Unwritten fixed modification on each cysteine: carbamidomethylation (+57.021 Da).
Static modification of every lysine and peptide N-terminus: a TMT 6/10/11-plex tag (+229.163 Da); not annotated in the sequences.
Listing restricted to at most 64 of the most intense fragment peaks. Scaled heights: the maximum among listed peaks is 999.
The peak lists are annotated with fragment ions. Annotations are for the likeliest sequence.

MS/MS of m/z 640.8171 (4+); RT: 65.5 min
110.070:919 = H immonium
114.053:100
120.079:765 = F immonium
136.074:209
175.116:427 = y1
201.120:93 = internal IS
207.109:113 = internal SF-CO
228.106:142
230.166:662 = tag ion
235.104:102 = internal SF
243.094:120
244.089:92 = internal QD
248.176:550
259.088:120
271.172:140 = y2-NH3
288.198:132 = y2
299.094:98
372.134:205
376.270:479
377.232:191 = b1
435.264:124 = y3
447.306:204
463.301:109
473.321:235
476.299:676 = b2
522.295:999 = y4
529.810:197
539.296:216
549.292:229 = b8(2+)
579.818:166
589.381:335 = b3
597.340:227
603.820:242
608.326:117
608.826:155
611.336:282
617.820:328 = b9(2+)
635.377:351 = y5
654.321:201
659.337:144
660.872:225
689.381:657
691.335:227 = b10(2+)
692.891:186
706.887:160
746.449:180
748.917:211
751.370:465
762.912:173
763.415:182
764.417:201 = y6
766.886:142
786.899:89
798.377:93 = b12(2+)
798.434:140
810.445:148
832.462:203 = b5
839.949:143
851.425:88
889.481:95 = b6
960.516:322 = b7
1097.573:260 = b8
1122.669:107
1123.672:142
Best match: FVLQDGAHHM[+15.9949]VDSNEISFIR
Reliability: very high, 99%
Molecular formula: C110[13C]4H175N30[15N]O34S | Error: -13.7 ppm | Species: Mus musculus | Neutral mass: 2559.239 Da | Order not shown by the fragments: Q4-D5, V11-D12, S13-N14

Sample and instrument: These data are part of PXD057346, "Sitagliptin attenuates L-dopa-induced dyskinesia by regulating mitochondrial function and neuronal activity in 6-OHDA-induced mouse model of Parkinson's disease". The material is from Mus musculus. Experimental condition: run type: fraction series; material: striatum; mixed conditions: vehicle + L-dopa and sitagliptin + L-dopa; fraction: fraction 03. The peptides result from digestion with trypsin. The peptide ions were fragmented by HCD; the mass spectrometer was Orbitrap Exploris 240.